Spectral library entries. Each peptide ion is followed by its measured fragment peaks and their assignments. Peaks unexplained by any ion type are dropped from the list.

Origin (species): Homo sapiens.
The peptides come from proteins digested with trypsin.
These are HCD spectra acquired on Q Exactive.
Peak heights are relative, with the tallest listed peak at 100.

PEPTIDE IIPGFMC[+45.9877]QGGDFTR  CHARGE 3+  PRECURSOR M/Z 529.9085
120.081 ... 80 "imm F"
127.087 ... 9 "int PG-CO"
155.082 ... 71 "int PG"
158.093 ... 10 "y1-NH3"
175.119 ... 35 "y1"
199.180 ... 100 "a2"
203.118 ... 10 "y3-H2O^2+"
227.176 ... 15 "b2"
276.166 ... 12 "y2"
302.149 ... 78 "int PGF"
423.234 ... 86 "y3"
433.190 ... 12 "int PGFM"
595.277 ... 14 "y5"
652.302 ... 85 "y6"
763.335 ... 42 "y7-NH3"
929.362 ... 44 "y8"
Estimated probability: 0.99

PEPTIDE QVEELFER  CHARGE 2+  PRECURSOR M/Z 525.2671
84.045 ... 12 "imm E-H2O"
86.097 ... 100 "imm L/I"
101.071 ... 7 "a1"
102.055 ... 21 "imm E"
120.081 ... 30 "imm F"
175.119 ... 30 "y1"
200.139 ... 15 "a2"
210.124 ... 8 "b2-H2O"
211.107 ... 7 "b2-NH3"
304.162 ... 6 "y2"
340.151 ... 3 "b3-NH3"
451.230 ... 12 "y3"
516.258 ... 6 "prec-H2O^2+"
564.314 ... 11 "y4"
822.396 ... 15 "y6"
Estimated probability: 0.99